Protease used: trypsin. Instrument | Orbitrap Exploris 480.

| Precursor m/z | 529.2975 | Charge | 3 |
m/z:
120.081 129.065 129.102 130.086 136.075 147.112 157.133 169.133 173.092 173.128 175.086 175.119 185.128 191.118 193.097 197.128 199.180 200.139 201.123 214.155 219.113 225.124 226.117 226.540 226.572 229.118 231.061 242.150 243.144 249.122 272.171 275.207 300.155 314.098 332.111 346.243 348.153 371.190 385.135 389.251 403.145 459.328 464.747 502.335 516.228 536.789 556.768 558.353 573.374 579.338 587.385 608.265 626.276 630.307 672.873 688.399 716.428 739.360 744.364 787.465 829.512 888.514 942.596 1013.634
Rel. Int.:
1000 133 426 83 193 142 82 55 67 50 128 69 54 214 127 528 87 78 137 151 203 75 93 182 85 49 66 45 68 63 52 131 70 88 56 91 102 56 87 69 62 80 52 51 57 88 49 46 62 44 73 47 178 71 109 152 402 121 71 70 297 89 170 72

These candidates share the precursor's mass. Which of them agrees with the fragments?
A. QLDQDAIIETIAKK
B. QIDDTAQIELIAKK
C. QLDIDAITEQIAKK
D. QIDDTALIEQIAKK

D

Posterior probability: 99%
Assignments:
129.102,y1-H2O
130.086,y1-NH3
147.112,y1
214.155,a2
225.124,b2-NH3
242.150,b2
275.207,y2
314.098,internal-DDT-H2O
332.111,internal-DDT
346.243,y3
371.190,internal-IEQ
403.145,internal-DDTA
459.328,y4
587.385,y5
626.276,b6-H2O
672.873,y12(2+)
716.428,y6
739.360,b7-H2O
829.512,y7
942.596,y8
1013.634,y9